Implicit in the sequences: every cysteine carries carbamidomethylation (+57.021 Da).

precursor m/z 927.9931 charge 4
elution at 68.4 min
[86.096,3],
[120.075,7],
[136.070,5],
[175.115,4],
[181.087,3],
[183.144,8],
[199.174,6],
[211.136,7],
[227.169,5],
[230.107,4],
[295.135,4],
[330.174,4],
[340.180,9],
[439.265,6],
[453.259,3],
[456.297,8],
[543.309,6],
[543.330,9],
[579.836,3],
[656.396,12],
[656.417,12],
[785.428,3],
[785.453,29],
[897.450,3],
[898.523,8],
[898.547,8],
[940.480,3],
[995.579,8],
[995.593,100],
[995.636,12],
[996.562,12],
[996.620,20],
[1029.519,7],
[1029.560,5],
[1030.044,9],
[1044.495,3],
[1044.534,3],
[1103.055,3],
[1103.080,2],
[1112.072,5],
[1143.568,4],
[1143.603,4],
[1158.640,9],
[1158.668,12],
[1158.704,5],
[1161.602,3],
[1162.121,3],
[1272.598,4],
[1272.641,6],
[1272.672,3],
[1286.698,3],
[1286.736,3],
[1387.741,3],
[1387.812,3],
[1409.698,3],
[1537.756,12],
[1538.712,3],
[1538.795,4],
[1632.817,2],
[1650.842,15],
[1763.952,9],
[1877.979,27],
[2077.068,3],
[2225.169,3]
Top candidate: LLAEAFDHFVEHQLINPTFVTQYPIEISPLAR - 0.90
Formula: C174H262N42O48
Error: +2.2 ppm
Intensity explained: 59%
Matched peaks:
* 995.593 = y_9
* 785.453 = y_7
* 1877.979 = b_16
* 1650.842 = b_14
* 656.417 = y_6
* 1537.756 = b_13
* 1763.952 = b_15
* 543.330 = y_5
* 1158.640 = y_10
* 1030.044 = b_18-NH3(2+)
* 898.547 = y_8
* 456.297 = y_4
* 1029.519 = b_18-H2O(2+)
* 439.265 = y_4-NH3
* 1272.641 = b_11
* 1112.072 = b_19(2+)
* 1143.568 = b_10
* 1161.602 = b_20(2+)
* 1286.698 = y_11
* 1409.698 = b_12
* 86.096 = Imm-L/I
* 1103.055 = b_19-H2O(2+)
* 1387.741 = y_12
* 897.450 = b_8
* 579.836 = y_10(2+)
* 1044.534 = b_9
* 1632.817 = b_14-H2O

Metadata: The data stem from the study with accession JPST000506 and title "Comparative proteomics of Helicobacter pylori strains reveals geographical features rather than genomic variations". Sample conditions: organism: Helicobacter pylori. Digestion enzyme: trypsin.